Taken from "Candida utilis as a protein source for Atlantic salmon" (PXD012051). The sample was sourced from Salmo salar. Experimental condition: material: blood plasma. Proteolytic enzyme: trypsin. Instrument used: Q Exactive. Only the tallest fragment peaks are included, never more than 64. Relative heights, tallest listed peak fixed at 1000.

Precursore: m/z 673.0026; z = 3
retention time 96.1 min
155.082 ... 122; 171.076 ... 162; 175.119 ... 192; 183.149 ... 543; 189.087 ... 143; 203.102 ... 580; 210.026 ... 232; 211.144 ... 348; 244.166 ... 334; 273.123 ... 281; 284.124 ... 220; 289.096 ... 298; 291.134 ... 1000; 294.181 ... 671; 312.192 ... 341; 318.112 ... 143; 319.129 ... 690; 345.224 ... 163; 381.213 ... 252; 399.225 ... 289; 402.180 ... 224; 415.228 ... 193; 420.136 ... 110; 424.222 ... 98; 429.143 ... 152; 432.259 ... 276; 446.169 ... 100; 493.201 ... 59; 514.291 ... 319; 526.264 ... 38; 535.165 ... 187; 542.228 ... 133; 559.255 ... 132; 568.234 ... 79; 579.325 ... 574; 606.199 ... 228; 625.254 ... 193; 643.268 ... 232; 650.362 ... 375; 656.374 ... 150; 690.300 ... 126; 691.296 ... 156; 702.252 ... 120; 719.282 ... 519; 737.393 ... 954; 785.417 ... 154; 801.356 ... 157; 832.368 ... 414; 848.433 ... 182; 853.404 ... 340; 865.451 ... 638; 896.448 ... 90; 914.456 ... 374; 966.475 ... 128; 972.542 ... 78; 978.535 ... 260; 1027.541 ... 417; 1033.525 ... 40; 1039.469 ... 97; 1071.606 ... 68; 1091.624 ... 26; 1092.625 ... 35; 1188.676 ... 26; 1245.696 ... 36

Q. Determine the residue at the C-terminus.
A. That is arginine (R).

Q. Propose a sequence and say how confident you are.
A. GEPGESGSAGPLLQSAFSVAR
Conf.: 0.98

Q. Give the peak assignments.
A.
- y1, 175.12
- b3, 284.12
- y3, 345.22
- y4-17, 415.23
- y8-18(2+), 424.22
- y4, 432.26
- y5, 579.33
- y6, 650.36
- y7, 737.39
- y8-17, 848.43
- y8, 865.45
- y9, 978.54
- b12, 1039.47
- y10, 1091.62
- y10 13C, 1092.63
- y11, 1188.68
- y12, 1245.70

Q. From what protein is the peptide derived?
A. Complement C1q subcomponent subunit C (c1qc, A0ABM3CI90), residues 101 to 121.

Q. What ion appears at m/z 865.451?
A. The peak at m/z 865.451 is the ion y8, which here means the last 8 residues (QSAFSVAR), charge 1+.

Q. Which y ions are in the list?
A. y1, y3, y4, y5, y6, y7, y8, y9, y10, y11 and y12.

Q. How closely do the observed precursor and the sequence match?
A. Referenced to the computed m/z of 673.0044, the error is -2.6 ppm.